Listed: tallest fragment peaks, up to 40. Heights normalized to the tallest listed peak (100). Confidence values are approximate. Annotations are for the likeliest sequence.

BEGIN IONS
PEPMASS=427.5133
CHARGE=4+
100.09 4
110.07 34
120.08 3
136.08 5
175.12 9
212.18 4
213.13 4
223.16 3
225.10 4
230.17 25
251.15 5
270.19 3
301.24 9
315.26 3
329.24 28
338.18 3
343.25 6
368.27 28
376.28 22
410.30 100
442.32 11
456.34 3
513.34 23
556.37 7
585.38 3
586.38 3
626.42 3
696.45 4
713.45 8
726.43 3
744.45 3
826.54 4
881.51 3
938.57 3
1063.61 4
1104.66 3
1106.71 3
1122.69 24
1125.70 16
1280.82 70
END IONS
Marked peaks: imm. H (110.07), whole tag (230.17), a1+ (301.24), b1+ (329.24), SHL internal (338.18), y1+ (376.28), b2+ (442.32), y2+ (513.34), b3+ (556.37), y3+ (626.42), y4+ (713.45), b5-H2O+ (726.43), b5+ (744.45), y5+ (826.54), b6+ (881.51), b8-H2O+ (1063.61)
Call: (tmt)-VINTSHLSIHK(tmt) (prob. 99%)
Mods: a TMT 6/10/11-plex tag on the N-terminus and a TMT 6/10/11-plex tag on K11
Formula: C71[13C]8H133N19[15N]2O20
Calculated monoisotopic mass: 1706.0245 Da
Share of listed intensity explained: 38%
Backbone bonds with an ion: 9 of 10
Order not fixed by the main ion series: T4-S5

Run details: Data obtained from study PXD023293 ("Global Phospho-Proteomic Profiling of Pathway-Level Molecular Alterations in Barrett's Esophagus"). Sample source (organism): Homo sapiens. Digestion of the proteins employed trypsin. Data were collected on Q Exactive HF-X. The peak lists were processed by MaxQuant, which moves fragments of known charge to their 1+ m/z.